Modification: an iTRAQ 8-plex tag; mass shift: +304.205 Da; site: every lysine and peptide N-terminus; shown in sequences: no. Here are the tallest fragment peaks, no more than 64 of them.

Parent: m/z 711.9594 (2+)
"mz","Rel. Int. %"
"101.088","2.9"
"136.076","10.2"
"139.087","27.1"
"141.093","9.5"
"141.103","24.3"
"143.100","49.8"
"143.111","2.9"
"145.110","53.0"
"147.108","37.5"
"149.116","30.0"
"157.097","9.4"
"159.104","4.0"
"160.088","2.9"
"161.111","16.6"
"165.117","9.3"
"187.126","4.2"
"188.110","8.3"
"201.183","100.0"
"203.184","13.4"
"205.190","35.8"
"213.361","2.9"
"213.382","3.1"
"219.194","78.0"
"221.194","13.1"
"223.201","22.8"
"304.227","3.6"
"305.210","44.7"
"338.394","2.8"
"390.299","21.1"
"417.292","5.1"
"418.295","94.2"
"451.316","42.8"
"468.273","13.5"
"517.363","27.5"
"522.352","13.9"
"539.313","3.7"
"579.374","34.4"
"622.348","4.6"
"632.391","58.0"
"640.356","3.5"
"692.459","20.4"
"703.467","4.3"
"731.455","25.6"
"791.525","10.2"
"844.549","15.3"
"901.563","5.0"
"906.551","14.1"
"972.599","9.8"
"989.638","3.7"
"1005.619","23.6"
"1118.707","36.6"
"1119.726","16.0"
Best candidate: IVDVLGAK [0.99]
PTMs: only the fixed ones | Calculated mass: 1421.9067 Da | Precursor error: -1.7 ppm | Explained intensity: 41% | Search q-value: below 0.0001 | Neutral mass: 1421.904 Da
Peak identities:
- 451.316: y1
- 522.352: y2
- 579.374: y3
- 692.459: y4
- 791.525: y5
- 906.551: y6
- 1005.619: y7
- 418.295: b1
- 517.363: b2
- 632.391: b3
- 731.455: b4
- 844.549: b5
- 901.563: b6
- 972.599: b7
- 390.299: a1
- 703.467: a4
- 305.210: intact tag

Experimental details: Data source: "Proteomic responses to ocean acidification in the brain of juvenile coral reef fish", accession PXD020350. Species sampled: Acanthochromis polyacanthus. The sample was digested using trypsin. Tandem mass spectra were obtained on Q Exactive HF.